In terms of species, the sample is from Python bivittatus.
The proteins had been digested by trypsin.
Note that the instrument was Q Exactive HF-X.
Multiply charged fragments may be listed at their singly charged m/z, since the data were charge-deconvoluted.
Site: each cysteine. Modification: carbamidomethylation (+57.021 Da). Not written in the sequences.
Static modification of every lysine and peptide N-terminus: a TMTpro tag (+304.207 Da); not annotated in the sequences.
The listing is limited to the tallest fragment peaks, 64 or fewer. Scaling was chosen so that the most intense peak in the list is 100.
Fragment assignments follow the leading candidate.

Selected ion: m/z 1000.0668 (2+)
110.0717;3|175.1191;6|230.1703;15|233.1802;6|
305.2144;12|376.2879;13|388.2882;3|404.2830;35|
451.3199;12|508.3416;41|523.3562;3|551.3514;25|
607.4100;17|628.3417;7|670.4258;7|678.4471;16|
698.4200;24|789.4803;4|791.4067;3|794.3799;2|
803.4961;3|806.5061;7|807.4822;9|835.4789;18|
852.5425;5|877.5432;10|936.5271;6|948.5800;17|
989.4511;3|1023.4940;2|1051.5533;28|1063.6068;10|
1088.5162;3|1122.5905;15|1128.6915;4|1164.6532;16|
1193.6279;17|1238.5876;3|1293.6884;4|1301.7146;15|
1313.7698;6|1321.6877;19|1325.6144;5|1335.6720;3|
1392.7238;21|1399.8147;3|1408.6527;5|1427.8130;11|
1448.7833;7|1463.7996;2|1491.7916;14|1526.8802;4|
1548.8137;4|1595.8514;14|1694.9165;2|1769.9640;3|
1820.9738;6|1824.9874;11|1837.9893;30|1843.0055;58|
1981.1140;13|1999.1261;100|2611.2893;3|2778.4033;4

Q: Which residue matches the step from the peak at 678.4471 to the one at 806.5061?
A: Peak-to-peak difference 128.0590; matches glutamine (Q), residue mass 128.0586.

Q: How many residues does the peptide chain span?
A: A total of 13 residues.

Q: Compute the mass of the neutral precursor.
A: Multiplying (m/z − 1.00728) by 2 gives a neutral mass of 1998.119 Da.

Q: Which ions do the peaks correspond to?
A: y_1 (451.3199), y_2 (508.3416), y_3 (607.4100), y_4 (678.4471), y_5 (806.5061), y_6 (877.5432), y_7 (948.5800), y_8 (1063.6068), y_9 (1164.6532), y_10 (1301.7146), y_11 (1448.7833), y_12 (1595.8514), b_1 (404.2830), b_2 (551.3514), b_3 (698.4200), b_4 (835.4789), b_5 (936.5271), b_6 (1051.5533), b_7 (1122.5905), b_8 (1193.6279), b_9 (1321.6877), b_10 (1392.7238), b_11 (1491.7916), b_12 (1548.8137), y_5-NH3 (789.4803), a_1 (376.2879), a_2 (523.3562), a_3 (670.4258), a_4 (807.4822), a_9 (1293.6884), a_11 (1463.7996), prec (1999.1261), immonium H (110.0717), intact tag (305.2144)

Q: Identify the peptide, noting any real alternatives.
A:
1. VFFHTDAAQAVGK [very high]

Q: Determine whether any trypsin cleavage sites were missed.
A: None.

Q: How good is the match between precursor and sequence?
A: +0.3 ppm, based on a calculated m/z of 1000.0665.

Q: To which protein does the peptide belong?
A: Cysteine desulfurase (NFS1, A0A9F2WFV5), residues 212 to 224.